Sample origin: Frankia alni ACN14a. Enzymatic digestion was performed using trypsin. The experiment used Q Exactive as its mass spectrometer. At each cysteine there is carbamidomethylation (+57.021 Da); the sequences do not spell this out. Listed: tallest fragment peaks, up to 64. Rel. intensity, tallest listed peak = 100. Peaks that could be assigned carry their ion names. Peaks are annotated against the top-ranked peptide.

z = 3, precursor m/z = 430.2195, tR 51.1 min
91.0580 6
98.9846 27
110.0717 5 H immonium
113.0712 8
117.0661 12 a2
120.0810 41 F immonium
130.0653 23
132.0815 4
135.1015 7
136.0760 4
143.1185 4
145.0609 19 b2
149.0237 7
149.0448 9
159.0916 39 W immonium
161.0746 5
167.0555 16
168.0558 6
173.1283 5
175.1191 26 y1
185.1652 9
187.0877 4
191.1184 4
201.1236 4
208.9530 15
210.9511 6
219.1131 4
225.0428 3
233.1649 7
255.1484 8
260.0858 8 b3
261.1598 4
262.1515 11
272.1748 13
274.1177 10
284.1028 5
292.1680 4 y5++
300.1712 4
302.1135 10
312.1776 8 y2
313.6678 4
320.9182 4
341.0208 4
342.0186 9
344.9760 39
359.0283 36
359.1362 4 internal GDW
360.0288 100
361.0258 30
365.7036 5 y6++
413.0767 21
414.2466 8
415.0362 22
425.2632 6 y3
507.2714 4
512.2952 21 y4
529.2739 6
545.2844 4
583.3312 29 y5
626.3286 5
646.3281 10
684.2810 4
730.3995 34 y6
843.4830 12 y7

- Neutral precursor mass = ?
  Neutral mass: 1287.637 Da; formula: (m/z − 1.00728) × 3.

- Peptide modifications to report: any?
  The answer is no.

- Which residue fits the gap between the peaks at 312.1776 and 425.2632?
  The gap comes to 113.0856. The residue that fits is leucine or isoleucine (L/I), residue mass 113.0841.

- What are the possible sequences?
  SGDWLFASLHR, probability 99%

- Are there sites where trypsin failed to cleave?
  The peptide contains none.

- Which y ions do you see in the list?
  y1, y2, y3, y4, y5, y6 and y7.